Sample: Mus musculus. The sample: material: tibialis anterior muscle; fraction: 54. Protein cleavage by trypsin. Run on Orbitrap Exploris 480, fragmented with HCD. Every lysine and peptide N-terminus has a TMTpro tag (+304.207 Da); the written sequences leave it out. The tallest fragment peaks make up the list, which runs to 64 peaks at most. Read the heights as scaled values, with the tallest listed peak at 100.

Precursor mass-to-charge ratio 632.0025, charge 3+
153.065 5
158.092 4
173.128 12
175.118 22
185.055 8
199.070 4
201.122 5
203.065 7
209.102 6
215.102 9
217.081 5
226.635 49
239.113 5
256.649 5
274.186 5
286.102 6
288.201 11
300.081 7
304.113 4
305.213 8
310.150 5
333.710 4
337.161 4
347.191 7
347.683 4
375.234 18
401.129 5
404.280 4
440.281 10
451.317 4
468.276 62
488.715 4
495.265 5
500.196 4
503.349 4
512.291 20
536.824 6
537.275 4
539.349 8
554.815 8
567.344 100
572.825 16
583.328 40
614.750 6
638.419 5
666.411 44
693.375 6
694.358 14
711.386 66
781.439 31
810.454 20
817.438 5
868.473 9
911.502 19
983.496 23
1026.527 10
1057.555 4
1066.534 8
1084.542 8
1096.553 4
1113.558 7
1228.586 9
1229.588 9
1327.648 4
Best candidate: YVVDSDTVQAHTVR
Conf.: 0.99
Modified residues: only the fixed ones
Chemical formula: C76[13C]7H133N21[15N]2O27
Monoisotopic mass: 1892.9917 Da
Mass error: -3.2 ppm
Matched intensity: 82%
Backbone bonds with an ion: 13 of 13
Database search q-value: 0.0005
Protein match: Synaptopodin-2 (Synpo2, Q91YE8)
Residues: 879-892
Order taken from the database: none
Matched peaks: y(1) = 175.118, y(2) = 274.186, y(3) = 375.234, y(4) = 512.291, y(4)(2+) = 256.649, y(5) = 583.328, y(6) = 711.386, y(7) = 810.454, y(8) = 911.502, y(9) = 1026.527, y(10) = 1113.558, y(11) = 1228.586, y(12) = 1327.648, b(1) = 468.276, b(2) = 567.344, b(3) = 666.411, b(4) = 781.439, b(5) = 868.473, b(6) = 983.496, b(7) = 1084.542, y(1)-NH3 = 158.092, y(4)-NH3 = 495.265, y(6)-H2O = 693.375, y(6)-NH3 = 694.358, y(6)-H2O(2+) = 347.191, y(6)-NH3(2+) = 347.683, b(7)-H2O = 1066.534, a(1) = 440.281, a(2) = 539.349, a(3) = 638.419, internal TV-CO = 173.128, internal DS-H2O = 185.055, internal DT-H2O = 199.070, internal TV = 201.122, internal DS = 203.065, internal AH = 209.102, internal VD = 215.102, internal DT = 217.081, internal HT = 239.113, internal SDT-H2O = 286.102, internal SDT = 304.113, internal AHT = 310.150, internal QAH = 337.161, cleaved tag = 305.213, y(11)+i = 1229.588